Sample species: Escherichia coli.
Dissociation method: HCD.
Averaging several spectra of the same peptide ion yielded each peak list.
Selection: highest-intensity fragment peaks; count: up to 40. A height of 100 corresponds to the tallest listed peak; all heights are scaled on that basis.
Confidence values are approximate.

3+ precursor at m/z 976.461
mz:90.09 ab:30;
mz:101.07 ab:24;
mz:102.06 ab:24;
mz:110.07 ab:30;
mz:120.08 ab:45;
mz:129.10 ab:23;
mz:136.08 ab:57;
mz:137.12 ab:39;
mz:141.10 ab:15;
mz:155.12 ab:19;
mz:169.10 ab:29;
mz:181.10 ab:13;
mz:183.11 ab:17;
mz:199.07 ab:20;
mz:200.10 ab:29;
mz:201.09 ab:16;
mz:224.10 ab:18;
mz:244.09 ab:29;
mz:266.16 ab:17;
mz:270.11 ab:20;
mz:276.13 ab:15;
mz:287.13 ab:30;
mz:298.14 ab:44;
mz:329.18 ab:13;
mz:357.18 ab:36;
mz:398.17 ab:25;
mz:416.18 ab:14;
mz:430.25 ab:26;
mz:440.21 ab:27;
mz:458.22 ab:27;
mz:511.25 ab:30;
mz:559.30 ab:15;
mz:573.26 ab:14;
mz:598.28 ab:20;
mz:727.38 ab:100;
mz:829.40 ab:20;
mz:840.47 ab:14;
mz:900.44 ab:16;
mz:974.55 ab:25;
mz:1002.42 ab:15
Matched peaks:
430.25 → y3
559.30 → y4
727.38 → y6
840.47 → y7
416.18 → b4
137.12 → y1-H2O
266.16 → y2-NH3
199.07 → b2-H2O
270.11 → b3-H2O
398.17 → b4-H2O
102.06 → a1
287.13 → internal-SAQ
298.14 → internal-PAE
573.26 → internal-PAEFQ
101.07 → immonium Q
120.08 → immonium F
136.08 → immonium Y
Possible peptides: {"ESAQVFDTKGNESDIYSSEIPAEFQK[+8.0142]": "60%"}